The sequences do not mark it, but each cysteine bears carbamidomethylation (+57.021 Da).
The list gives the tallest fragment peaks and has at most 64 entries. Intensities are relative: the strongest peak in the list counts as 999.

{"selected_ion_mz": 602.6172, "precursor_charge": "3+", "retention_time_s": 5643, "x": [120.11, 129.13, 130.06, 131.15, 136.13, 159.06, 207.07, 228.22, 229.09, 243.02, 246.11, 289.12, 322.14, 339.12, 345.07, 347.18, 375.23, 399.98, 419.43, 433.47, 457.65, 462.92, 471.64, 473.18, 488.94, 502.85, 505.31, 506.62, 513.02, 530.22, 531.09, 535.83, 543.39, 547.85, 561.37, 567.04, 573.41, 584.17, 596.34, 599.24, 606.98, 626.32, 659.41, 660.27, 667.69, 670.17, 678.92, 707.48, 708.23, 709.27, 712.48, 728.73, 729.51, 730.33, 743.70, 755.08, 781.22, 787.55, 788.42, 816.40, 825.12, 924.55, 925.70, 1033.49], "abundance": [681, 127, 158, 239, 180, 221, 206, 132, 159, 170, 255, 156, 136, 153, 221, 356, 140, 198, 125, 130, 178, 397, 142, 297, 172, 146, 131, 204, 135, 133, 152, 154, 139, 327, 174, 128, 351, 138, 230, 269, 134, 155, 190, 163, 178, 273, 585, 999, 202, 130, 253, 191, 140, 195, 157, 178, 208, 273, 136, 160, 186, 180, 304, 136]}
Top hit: [Carbamyl]-DSFGFDGLHQWLANR (0.85)
PTMs: carbamylation on the N-terminus
Calculated monoisotopic mass: 1804.8281 Da
Precursor error: +0.9 ppm
Share of listed intensity explained: 41%
Cleavages seen: 10 of 14
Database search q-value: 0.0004
Peak identities: immonium F = 120.11 | a1 = 131.15 | b2 = 246.11 | y2 = 289.12 | b3-H2O = 375.23 | y7++ = 462.92 | y4 = 473.18 | y9++ = 547.85 | y5 = 659.41 | b11++ = 667.69 | y11++ = 678.92 | y12++ = 707.48 | b6 = 712.48 | y13++ = 781.22 | y6 = 787.55 | y6 M+1 = 788.42 | b14++ = 816.40 | y7 = 924.55

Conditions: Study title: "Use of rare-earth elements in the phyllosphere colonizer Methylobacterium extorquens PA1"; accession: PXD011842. The sample is from Methylorubrum extorquens PA1. Conditions of this sample: strain: PA1; material: bacterial cells. Enzyme used for proteolysis: trypsin. Which instrument and fragmentation? Orbitrap Fusion and HCD. Fragment masses are of low resolution, good to about 0.5 m/z.